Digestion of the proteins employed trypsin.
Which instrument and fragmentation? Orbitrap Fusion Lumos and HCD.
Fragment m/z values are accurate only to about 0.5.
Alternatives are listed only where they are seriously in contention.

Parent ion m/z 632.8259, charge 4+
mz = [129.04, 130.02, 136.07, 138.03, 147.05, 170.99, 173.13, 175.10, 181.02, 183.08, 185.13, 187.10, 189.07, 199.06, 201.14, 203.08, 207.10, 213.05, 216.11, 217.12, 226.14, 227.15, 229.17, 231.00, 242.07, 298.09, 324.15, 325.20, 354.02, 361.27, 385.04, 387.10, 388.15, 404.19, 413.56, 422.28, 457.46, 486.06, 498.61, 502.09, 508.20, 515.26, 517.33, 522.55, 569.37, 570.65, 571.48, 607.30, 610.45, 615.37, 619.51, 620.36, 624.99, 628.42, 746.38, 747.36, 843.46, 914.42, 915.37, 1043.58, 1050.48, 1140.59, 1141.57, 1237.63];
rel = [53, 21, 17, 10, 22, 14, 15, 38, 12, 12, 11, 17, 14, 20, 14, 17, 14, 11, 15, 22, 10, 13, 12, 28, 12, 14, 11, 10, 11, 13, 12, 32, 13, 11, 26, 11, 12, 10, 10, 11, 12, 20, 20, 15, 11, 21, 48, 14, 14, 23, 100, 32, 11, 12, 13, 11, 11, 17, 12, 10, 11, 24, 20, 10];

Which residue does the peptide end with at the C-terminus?
Arginine [R].

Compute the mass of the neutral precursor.
2527.274 Da, obtained as 4 × (m/z − 1.00728).

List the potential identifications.
TEMKQGAPTSFLPPEASQLKPDR (prob. 99%)

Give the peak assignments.
175.10 -> y(1), 203.08 -> a(2), 213.05 -> b(2)-H2O, 231.00 -> b(2), 387.10 -> y(3), 422.28 -> b(8)++ or y(7)++, 515.26 -> y(4), 619.51 -> y(11)++, 746.38 -> b(7), 914.42 -> y(8), 915.37 -> y(8) isotope, 1043.58 -> y(9), 1140.59 -> y(10), 1141.57 -> y(10) isotope, 1237.63 -> y(11)

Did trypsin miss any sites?
1: after K4.

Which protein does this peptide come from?
Heterogeneous nuclear ribonucleoprotein U-like protein 1 (HNRNPUL1, Q9BUJ2), residues 143 to 165.